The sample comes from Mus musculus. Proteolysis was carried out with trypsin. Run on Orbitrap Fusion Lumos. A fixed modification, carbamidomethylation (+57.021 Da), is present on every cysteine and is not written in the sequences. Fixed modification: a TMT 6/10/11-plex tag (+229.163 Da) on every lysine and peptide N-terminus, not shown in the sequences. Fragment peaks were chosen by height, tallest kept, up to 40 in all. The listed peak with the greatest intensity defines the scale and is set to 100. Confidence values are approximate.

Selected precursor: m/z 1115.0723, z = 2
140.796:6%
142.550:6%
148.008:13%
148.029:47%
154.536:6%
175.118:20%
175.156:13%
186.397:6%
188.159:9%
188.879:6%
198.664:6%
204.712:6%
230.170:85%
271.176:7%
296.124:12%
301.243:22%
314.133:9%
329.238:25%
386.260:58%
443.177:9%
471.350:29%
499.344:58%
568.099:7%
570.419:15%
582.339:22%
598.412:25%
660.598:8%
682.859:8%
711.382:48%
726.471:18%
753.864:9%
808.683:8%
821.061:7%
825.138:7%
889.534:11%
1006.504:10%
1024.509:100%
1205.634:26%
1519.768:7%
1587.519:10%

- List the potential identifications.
  VGLVQYNSDPTDEFFLR [0.99]

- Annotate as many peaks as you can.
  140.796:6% none
142.550:6% none
148.008:13% none
148.029:47% none
154.536:6% none
175.118:20% y1
175.156:13% none
186.397:6% none
188.159:9% none
188.879:6% none
198.664:6% none
204.712:6% none
230.170:85% intact tag
271.176:7% y2-17
296.124:12% int. DPT-18
301.243:22% a1
314.133:9% int. DPT
329.238:25% b1
386.260:58% b2
443.177:9% int. PTDE
471.350:29% a3
499.344:58% b3
568.099:7% none
570.419:15% a4
582.339:22% y4
598.412:25% b4
660.598:8% none
682.859:8% none
711.382:48% y5
726.471:18% b5
753.864:9% none
808.683:8% none
821.061:7% none
825.138:7% none
889.534:11% b6
1006.504:10% y8-18
1024.509:100% y8
1205.634:26% b9
1519.768:7% none
1587.519:10% none

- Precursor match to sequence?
  The m/z calculates to 1115.0731, so the error is -0.7 ppm.